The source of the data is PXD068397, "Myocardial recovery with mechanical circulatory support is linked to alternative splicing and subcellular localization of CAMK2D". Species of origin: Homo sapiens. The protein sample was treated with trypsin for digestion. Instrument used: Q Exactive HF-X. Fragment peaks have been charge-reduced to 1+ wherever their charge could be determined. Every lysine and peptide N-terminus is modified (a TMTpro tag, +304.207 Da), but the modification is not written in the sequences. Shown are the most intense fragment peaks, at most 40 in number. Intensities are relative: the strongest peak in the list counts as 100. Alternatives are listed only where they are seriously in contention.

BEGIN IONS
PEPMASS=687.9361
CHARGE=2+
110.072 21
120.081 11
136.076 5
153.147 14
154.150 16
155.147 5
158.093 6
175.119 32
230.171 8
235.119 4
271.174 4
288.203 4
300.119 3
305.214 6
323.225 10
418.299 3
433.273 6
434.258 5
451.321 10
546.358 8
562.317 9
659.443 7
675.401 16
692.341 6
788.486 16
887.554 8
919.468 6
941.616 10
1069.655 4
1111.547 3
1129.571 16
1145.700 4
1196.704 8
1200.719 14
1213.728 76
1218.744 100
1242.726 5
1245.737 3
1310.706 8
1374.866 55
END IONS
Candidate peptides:
  EQLLVLSLR - secure, 99%
Formula: C56[13C]7H112N14[15N]2O17 | Calculated mass: 1373.8567 Da | Error: +0.7 ppm | Backbone bonds with an ion: 7 of 8 | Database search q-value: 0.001 | Protein match: Inositol polyphosphate 4-phosphatase type II (INPP4B, O15327) | Residues: 160-168 | Stretches of unproven order: L6-S7
Assigned peaks: y1 175.12, y2 288.20, y8 941.62, b1 434.26, b2 562.32, b3 675.40, b4 788.49, b5 887.55, y1-17 158.09, y2-17 271.17, b7-18 1069.66, precursor 1374.87, intact tag 305.21